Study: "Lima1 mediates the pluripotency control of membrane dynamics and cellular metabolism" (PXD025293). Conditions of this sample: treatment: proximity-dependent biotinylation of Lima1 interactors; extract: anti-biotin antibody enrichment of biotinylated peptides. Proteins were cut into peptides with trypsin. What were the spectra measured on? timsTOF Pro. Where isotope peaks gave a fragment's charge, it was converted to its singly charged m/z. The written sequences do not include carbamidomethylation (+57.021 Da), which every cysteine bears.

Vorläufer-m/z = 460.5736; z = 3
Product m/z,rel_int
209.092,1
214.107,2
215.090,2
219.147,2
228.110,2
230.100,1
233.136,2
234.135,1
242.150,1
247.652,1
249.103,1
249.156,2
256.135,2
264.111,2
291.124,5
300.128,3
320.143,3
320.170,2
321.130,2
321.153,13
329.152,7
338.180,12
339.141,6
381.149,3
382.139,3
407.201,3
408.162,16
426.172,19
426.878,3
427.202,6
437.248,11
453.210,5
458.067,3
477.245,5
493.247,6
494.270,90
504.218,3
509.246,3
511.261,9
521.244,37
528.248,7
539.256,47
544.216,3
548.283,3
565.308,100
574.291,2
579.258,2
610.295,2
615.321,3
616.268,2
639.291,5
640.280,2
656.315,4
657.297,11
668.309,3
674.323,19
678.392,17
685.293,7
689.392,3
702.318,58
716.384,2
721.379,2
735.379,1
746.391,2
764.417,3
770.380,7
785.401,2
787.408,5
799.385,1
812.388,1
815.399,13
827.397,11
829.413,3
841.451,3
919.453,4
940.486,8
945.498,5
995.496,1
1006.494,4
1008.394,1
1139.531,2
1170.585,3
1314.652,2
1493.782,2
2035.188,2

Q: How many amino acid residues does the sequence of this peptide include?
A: Length: 12 residues.

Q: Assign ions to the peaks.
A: y2 (338.180), y3 (437.248), y4 (494.270), y5 (565.308), y6 (678.392), y7 (841.451), b3 (339.141), b4 (426.172), b5 (539.256), b6 (702.318), b7 (815.399), y2-18 (320.170), y2-17 (321.153), y4-17 (477.245), y5-17 (548.283), b3-18 (321.130), b4-18 (408.162), b5-18 (521.244), b6-17 (685.293), a5 (511.261), a6 (674.323), a7 (787.408), int(LAG) (242.150)

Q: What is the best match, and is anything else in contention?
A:
1) NSHSLYLAGVYR	99%

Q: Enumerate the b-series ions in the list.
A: b3, b4, b5, b6 and b7.

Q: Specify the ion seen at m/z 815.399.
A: At m/z 815.399: b7, corresponding to the first 7 residues (NSHSLYL), charge 1+.

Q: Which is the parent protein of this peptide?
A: Coatomer subunit gamma-2 (Copg2, Q9QXK3), residues 821 to 832.

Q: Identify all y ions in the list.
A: y2, y3, y4, y5, y6 and y7.